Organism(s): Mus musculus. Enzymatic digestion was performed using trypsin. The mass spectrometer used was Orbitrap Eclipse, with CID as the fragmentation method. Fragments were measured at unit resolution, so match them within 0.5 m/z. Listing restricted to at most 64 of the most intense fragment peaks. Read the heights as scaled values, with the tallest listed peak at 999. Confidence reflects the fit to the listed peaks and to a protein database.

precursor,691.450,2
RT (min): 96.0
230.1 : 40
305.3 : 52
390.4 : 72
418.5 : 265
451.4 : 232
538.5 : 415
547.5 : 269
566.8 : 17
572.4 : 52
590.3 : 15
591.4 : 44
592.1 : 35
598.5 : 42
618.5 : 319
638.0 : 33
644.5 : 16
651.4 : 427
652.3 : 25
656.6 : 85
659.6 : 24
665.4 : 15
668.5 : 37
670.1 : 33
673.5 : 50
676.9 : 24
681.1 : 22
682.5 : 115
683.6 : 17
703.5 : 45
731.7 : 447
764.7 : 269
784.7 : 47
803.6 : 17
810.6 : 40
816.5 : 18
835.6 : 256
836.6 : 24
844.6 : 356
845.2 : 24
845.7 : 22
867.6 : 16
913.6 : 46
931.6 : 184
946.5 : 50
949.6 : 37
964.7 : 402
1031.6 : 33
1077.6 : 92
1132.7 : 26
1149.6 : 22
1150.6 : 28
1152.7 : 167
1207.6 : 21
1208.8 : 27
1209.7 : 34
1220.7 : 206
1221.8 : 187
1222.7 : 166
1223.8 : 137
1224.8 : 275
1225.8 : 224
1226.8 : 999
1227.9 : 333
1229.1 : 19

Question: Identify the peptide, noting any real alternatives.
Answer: (tmtpro)-LEAILSK(tmtpro)
Assignment confidence: 98%

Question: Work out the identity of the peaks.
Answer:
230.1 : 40 [n/a]
305.3 : 52 [n/a]
390.4 : 72 [a1]
418.5 : 265 [b1]
451.4 : 232 [y1]
538.5 : 415 [y2]
547.5 : 269 [b2]
566.8 : 17 [n/a]
572.4 : 52 [n/a]
590.3 : 15 [n/a]
591.4 : 44 [n/a]
592.1 : 35 [n/a]
598.5 : 42 [n/a]
618.5 : 319 [b3]
638.0 : 33 [n/a]
644.5 : 16 [n/a]
651.4 : 427 [y3]
652.3 : 25 [y3 13C]
656.6 : 85 [n/a]
659.6 : 24 [n/a]
665.4 : 15 [n/a]
668.5 : 37 [n/a]
670.1 : 33 [n/a]
673.5 : 50 [n/a]
676.9 : 24 [n/a]
681.1 : 22 [n/a]
682.5 : 115 [p-H2O++]
683.6 : 17 [n/a]
703.5 : 45 [a4]
731.7 : 447 [b4]
764.7 : 269 [y4]
784.7 : 47 [n/a]
803.6 : 17 [n/a]
810.6 : 40 [n/a]
816.5 : 18 [n/a]
835.6 : 256 [y5]
836.6 : 24 [y5 13C]
844.6 : 356 [b5]
845.2 : 24 [n/a]
845.7 : 22 [n/a]
867.6 : 16 [n/a]
913.6 : 46 [b6-H2O]
931.6 : 184 [b6]
946.5 : 50 [y6-H2O]
949.6 : 37 [n/a]
964.7 : 402 [y6]
1031.6 : 33 [n/a]
1077.6 : 92 [n/a]
1132.7 : 26 [n/a]
1149.6 : 22 [n/a]
1150.6 : 28 [n/a]
1152.7 : 167 [n/a]
1207.6 : 21 [n/a]
1208.8 : 27 [n/a]
1209.7 : 34 [n/a]
1220.7 : 206 [n/a]
1221.8 : 187 [n/a]
1222.7 : 166 [n/a]
1223.8 : 137 [n/a]
1224.8 : 275 [n/a]
1225.8 : 224 [n/a]
1226.8 : 999 [n/a]
1227.9 : 333 [n/a]
1229.1 : 19 [n/a]

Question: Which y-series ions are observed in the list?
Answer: y1, y2, y3, y4, y5 and y6.

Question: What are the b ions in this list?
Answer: b1, b2, b3, b4, b5 and b6.

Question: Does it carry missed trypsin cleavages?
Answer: Missed sites: 0.

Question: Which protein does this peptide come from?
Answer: Cyclic nucleotide-gated channel beta-1 (Cngb1, E1AZ71), residues 855 to 861; it is shared, with other genes numbering 1.